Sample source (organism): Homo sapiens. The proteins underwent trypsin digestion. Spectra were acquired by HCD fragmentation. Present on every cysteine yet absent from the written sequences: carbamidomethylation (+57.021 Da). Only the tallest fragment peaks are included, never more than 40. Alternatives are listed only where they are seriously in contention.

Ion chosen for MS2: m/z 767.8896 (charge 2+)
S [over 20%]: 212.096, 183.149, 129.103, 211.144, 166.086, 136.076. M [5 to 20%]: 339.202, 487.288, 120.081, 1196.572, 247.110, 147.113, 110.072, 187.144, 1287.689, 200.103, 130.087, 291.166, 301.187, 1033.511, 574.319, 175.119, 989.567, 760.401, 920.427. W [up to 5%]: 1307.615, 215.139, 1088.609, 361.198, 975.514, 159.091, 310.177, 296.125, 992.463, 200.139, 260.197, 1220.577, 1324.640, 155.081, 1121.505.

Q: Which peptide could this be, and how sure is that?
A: PIQYLCWSPVGSK [0.99]

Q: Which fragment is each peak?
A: 147.11 is y_1, 291.17 is y_3, 487.29 is y_5, 574.32 is y_6, 760.40 is y_7, 920.43 is y_8, 1033.51 is y_9, 1196.57 is y_10, 1324.64 is y_11, 211.14 is b_2, 339.20 is b_3, 129.10 is y_1-H2O, 130.09 is y_1-NH3, 1307.62 is y_11-NH3, 183.15 is a_2, 136.08 is imm. Y, 159.09 is imm. W

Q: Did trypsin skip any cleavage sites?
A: No missed sites.

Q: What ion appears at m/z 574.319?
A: m/z 574.319 = y_6; the last 6 residues (SPVGSK), charge 1+.